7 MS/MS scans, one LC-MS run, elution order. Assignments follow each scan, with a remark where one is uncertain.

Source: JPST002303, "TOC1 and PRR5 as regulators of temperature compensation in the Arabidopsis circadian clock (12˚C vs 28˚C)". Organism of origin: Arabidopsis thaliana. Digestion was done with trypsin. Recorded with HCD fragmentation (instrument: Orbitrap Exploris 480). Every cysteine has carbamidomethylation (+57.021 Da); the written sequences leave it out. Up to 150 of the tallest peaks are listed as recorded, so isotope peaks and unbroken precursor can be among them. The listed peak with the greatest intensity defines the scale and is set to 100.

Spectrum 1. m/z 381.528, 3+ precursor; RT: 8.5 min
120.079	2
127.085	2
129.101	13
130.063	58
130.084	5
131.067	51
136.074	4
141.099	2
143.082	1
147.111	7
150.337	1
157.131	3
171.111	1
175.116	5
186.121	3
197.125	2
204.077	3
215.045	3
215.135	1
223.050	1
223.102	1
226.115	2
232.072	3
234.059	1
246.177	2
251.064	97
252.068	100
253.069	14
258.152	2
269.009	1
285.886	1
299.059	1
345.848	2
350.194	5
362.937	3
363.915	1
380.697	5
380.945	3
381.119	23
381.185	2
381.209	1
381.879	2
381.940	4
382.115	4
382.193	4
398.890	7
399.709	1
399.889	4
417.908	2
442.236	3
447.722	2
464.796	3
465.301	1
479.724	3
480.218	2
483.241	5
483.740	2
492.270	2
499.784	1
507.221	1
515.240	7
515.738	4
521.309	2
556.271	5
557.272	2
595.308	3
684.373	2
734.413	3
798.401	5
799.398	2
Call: IACNKYM(+15.99)VK [0.90]
Elemental formula: C49H83N13O14S2; Observed mass: 1141.562 Da; Residues whose order the peaks leave open: Y6-M7
Assigned peaks:
129.10: y1-H2O
130.08: y1-NH3
136.07: imm Y
147.11: y1
157.13: a2
246.18: y2
399.71: y6²⁺
447.72: y7-CH4SO²⁺
479.72: y7²⁺
483.24: y8-CH4SO²⁺
483.74: y8-CH4SO²⁺ isotope
515.24: y8²⁺
515.74: y8²⁺ isotope
556.27: y4
557.27: y4 isotope
684.37: y5
734.41: y6-CH4SO
798.40: y6
799.40: y6 isotope

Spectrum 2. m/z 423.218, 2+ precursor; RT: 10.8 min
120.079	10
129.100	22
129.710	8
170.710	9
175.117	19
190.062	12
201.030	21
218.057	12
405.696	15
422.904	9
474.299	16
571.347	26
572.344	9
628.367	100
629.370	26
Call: GCGPTVVR [0.99]
Elemental formula: C34H60N12O11S; Observed mass: 844.421 Da; Residues whose order the peaks leave open: G1-C2, T5-V7
Assigned peaks:
175.12: y1
190.06: a2
218.06: b2
474.30: y4
571.35: y5
628.37: y6
629.37: y6 isotope

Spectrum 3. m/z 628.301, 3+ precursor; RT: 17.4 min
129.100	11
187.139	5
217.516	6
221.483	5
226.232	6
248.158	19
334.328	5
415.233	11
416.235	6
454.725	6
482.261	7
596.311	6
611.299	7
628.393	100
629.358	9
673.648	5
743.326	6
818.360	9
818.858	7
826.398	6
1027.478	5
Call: RLPDNTESNLHDQDTK [0.90]
Elemental formula: C76H123N25O31; Observed mass: 1881.881 Da; Residues whose order the peaks leave open: R1-N5, T6-E7, S8-N9, H11-D14, T15-K16
Assigned peaks:
129.10: y1-H2O
248.16: y2
596.31: b5
743.33: y6
818.36: b14²⁺
818.86: b14²⁺ isotope
826.40: b7
1027.48: b9

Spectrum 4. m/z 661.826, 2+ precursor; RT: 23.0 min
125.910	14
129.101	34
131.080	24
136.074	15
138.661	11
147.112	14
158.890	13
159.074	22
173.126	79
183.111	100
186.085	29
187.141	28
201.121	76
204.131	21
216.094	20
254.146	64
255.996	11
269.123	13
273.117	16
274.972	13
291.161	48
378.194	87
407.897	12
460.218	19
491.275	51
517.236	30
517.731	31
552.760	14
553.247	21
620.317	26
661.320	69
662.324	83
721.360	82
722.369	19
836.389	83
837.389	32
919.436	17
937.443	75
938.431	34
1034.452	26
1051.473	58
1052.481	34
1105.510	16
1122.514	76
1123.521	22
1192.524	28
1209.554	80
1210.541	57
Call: ISANTDTEISSGK [0.99]
Elemental formula: C53H91N15O24; Observed mass: 1321.637 Da; Residues whose order the peaks leave open: none
Assigned peaks:
129.10: y1-H2O
131.08: int. SA-CO
147.11: y1
159.07: int. SA
173.13: a2
183.11: b2-H2O
186.09: int. AN
201.12: b2
204.13: y2
216.09: int. NT
254.15: b3-H2O
273.12: int. SAN
291.16: y3
378.19: y4
460.22: y9-H2O²⁺
491.28: y5
517.24: y10-H2O²⁺
517.73: y10-NH3²⁺
552.76: y11-H2O²⁺
553.25: y11-NH3²⁺
620.32: y6
721.36: y7
722.37: y7 isotope
836.39: y8
837.39: y8 isotope
919.44: y9-H2O
937.44: y9
1034.45: y10-NH3
1051.47: y10
1052.48: y10 isotope
1122.51: y11
1123.52: y11 isotope
1192.52: y12-NH3
1209.55: y12

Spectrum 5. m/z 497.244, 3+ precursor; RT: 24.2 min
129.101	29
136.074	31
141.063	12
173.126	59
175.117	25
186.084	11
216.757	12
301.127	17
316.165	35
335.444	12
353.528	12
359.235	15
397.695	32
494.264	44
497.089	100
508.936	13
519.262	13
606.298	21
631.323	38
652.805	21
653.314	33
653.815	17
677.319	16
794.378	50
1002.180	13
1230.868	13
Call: ANGLRDEGASCLAR [0.90]
Elemental formula: C58H100N22O22S; Observed mass: 1488.710 Da; Residues whose order the peaks leave open: A1-N2, G3-G8, L12-A13
Assigned peaks:
175.12: y1
186.08: b2
359.24: y3
519.26: y4
606.30: y5
652.81: y12²⁺
677.32: y6

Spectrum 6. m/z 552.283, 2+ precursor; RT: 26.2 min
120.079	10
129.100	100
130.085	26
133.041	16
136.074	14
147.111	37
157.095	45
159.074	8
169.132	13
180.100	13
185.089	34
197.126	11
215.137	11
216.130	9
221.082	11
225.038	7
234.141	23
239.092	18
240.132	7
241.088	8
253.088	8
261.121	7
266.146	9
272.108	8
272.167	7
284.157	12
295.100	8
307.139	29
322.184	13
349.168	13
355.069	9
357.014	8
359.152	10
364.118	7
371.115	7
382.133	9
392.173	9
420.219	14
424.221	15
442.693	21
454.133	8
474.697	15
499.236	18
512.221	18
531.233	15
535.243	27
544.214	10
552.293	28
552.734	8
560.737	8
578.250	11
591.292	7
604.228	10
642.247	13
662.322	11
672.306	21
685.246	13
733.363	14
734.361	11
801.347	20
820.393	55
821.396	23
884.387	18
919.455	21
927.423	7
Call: SPVSAAEIDSK [0.99]
Elemental formula: C46H78N12O19; Observed mass: 1102.551 Da; Residues whose order the peaks leave open: S1-P2, E7-I8
Assigned peaks:
129.10: y1-H2O
130.09: y1-NH3
147.11: y1
157.10: a2
185.09: b2
216.13: y2-H2O
234.14: y2
266.15: b3-H2O
284.16: b3
349.17: y3
359.15: int. SAAE
591.29: y5
662.32: y6
733.36: y7
734.36: y7 isotope
820.39: y8
821.40: y8 isotope
919.46: y9

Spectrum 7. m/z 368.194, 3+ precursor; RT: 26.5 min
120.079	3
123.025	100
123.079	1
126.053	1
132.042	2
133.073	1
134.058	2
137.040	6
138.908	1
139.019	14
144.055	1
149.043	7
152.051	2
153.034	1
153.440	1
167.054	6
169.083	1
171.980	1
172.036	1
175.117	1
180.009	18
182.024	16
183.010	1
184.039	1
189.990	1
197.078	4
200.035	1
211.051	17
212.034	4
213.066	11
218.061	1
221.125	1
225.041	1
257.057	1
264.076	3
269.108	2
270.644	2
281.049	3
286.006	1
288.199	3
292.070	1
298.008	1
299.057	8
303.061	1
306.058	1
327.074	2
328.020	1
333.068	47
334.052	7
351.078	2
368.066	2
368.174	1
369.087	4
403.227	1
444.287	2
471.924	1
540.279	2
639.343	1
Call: QSTFVHDLR [0.80]
Observed mass: 1101.560 Da
Assigned peaks:
120.08: imm F
175.12: y1
270.64: y4²⁺
288.20: y2
403.23: y3
540.28: y4